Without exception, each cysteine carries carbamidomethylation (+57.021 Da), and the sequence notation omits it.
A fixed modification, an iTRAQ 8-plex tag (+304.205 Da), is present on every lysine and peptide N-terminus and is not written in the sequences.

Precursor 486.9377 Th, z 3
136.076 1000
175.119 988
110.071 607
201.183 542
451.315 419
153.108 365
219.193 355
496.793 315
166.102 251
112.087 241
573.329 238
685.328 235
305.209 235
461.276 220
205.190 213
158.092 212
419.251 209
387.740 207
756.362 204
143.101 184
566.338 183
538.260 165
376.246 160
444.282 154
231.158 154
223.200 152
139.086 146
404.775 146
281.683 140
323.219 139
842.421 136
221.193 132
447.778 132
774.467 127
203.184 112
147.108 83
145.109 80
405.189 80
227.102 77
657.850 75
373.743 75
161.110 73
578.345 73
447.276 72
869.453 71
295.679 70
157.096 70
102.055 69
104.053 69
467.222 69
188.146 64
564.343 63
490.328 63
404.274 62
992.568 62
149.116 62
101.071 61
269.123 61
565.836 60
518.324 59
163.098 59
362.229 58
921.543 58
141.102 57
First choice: REIAFAYER
Chance of being right: 0.99
PTMs: only the fixed ones
Calculated monoisotopic mass: 1457.7934 Da
Share of listed intensity explained: 43%
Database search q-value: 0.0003
Protein: Annexin (A0A9E8JZ64)
Protein positions: 67-75
Annotation: 102.055 is immonium E, 112.087 is immonium R-NH3, 136.076 is immonium Y, 158.092 is y(1)-NH3, 175.119 is y(1), 231.158 is b(1)(2+), 295.679 is b(2)(2+), 305.209 is intact tag, 387.740 is b(4)(2+), 461.276 is b(5)(2+), 467.222 is y(3), 496.793 is b(6)(2+), 538.260 is y(4), 573.329 is b(2)-NH3, 685.328 is y(5), 756.362 is y(6), 774.467 is b(4), 869.453 is y(7), 921.543 is b(5), 992.568 is b(6)

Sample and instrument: Peptides were generated by digestion with trypsin. The mass spectrometer was Q Exactive.